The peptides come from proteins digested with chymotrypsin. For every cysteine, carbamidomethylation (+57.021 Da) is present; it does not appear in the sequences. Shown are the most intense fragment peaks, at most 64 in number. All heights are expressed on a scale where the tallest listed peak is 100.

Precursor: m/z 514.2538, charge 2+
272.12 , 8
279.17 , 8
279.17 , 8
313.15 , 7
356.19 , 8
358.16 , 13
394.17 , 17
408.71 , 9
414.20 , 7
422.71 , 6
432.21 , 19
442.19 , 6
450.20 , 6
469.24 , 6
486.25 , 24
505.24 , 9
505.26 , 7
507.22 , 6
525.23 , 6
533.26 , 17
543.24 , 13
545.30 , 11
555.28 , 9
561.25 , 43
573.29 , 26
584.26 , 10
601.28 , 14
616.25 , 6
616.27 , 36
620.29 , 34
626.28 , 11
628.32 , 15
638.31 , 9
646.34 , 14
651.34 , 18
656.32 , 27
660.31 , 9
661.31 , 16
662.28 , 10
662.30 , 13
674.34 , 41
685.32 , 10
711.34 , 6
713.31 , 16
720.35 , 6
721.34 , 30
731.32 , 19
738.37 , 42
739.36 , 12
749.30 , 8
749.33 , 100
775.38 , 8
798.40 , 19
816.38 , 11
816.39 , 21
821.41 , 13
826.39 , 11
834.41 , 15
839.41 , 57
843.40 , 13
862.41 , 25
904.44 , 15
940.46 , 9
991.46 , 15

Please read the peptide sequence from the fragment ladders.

Precursor record: m/z 514.2538 | charge 2+ | neutral mass 1026.493 Da.

We read the y series from the C-terminus, starting from water plus a proton (19.018):
y2 279.17: +260.15 = a mass that would fit F + L/I
y(n) 651.34: +372.17 = tentatively W + W
y(n) 738.37: +87.03 = S
y(n) 839.41: +101.04 = T
y(n) 940.46: +101.05 = T
From the last y ion to the intact peptide (MH+): 87.04 = S

b ladder, starting at 1.007 for a proton, read from the N-terminus:
b(n) 505.26: +504.25 = a gap of unknown composition
b(n) 620.29: +115.03 = D
b(n) 749.33: +129.04 = E
b(n) 862.41: +113.08 = L/I
From the last b ion to the whole peptide (MH+, less water): 147.08 = F

From b 505.26, y 651.34 and the neutral mass: 128.09 = K

Match = STTSKDELF, mass (calc.) = 1026.487 Da. The steps do not tell L from I, so the letters chosen there are not shown by the ladders.

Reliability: high
Matched peaks: y2 279.17 | y5 651.34 | y6 738.37 | y7 839.41 | y8 940.46 | b5 505.26 | b6 620.29 | b7 749.33 | b8 862.41 | y6-H2O 720.35 | y6-NH3 721.34 | y7-H2O 821.41 | b3-H2O 272.12 | b7-H2O 731.32 | b8-H2O^2 422.71 | precursor-H2O^2 505.24 | int DEL 358.16 | int TSKD 432.21 | int KDEL 486.25